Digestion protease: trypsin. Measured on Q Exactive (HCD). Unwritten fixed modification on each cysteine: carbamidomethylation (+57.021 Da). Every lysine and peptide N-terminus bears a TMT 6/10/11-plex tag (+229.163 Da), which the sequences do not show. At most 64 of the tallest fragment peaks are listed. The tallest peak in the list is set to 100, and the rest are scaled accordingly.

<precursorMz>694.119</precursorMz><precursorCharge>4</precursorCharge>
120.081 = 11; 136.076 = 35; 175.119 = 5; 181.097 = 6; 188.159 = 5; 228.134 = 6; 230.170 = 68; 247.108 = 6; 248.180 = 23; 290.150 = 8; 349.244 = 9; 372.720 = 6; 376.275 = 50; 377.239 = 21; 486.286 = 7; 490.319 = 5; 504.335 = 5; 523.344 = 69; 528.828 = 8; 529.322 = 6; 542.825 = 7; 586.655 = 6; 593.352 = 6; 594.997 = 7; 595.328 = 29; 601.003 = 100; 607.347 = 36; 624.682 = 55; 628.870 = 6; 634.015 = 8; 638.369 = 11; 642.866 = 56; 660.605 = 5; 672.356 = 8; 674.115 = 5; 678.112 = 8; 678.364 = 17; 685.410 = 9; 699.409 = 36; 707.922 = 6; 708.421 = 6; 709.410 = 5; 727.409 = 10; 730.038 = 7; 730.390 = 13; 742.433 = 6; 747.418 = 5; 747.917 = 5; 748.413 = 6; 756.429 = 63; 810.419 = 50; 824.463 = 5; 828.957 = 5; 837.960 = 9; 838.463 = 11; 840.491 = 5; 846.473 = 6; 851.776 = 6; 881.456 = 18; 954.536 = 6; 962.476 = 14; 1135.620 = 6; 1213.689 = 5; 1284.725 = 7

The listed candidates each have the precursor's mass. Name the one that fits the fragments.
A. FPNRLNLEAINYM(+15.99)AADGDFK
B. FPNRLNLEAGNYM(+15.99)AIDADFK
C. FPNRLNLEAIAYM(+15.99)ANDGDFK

Option A. b and y ions with a match: 16 for A, 12 for B and 13 for C.

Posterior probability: 90%
What each peak is:
- y1 +K, 376.275
- y2 +F, 523.344
- y3 +D, 638.369
- y5 +DG, 810.419
- y6 +A, 881.456
- b1 +F, 377.239
- b4^2 +PNR, 372.720
- b6^2 +LN, 486.286
- b7^2 +L, 542.825
- b8 +E, 1213.689
- b8^2, 607.347
- b9 +A, 1284.725
- b9^2, 642.866
- b10^2 +I, 699.409
- b11^2 +N, 756.429
- b12^2 +Y, 837.960
- y4-NH3, 678.364
- b4-NH3, 727.409
- b5-NH3, 840.491
- b6-NH3, 954.536
- b11-H2O^2, 747.418
- b11-NH3^2, 747.917
- b12-H2O^2, 828.957
- a1, 349.244
- parent-CH4SO^4, 678.112
- internal-LN, 228.134
- internal-PNRLN, 595.328
- Imm-F, 120.081
- Imm-Y, 136.076
- intact tag, 230.170
- b11-NH3^2 M+1, 748.413
- b12^2 M+1, 838.463